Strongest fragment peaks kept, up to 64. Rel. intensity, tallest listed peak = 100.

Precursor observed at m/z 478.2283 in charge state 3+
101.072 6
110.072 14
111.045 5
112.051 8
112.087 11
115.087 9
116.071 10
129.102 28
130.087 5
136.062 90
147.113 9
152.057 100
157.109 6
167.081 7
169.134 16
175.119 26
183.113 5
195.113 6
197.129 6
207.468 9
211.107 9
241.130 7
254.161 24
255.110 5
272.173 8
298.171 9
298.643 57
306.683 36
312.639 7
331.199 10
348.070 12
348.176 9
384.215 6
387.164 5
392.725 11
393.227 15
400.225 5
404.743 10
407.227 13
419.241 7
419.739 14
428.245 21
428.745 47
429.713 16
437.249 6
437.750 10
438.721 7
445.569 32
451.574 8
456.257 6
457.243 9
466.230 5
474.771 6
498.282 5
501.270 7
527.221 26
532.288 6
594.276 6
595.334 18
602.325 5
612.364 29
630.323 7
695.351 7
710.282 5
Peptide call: DRDAS[+79.9663]PVPSRPR
Probability: 99%
Modified residues: phosphorylation on S5 | Calculated mass: 1431.6620 Da | Mass error: +0.8 ppm | Bonds covered: 5 of 11 | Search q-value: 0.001 | Protein's organism: Neurospora crassa | Measured neutral mass: 1431.663 Da | Stretches of unproven order: D1-D3, A4-S5, P6-V7, P8-R10
Fragment assignments: y1 = 175.119 | y2 = 272.173 | y5 = 612.364 | y5²⁺ = 306.683 | y7²⁺ = 404.743 | b3 = 387.164 | y1-H2O = 157.109 | y2-H2O = 254.161 | y4-NH3 = 498.282 | y5-NH3 = 595.334 | y5-NH3²⁺ = 298.171 | y9-H3PO4²⁺ = 474.771 | y10-H3PO4²⁺ = 532.288 | b2-NH3 = 255.110 | b5-H3PO4 = 527.221 | b6-H3PO4²⁺ = 312.639 | parent-H3PO4³⁺ = 445.569 | immonium R-NH3 = 112.087

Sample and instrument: Derived from Neurospora crassa. Proteolysis: trypsin. Mass spectrometer: Q Exactive.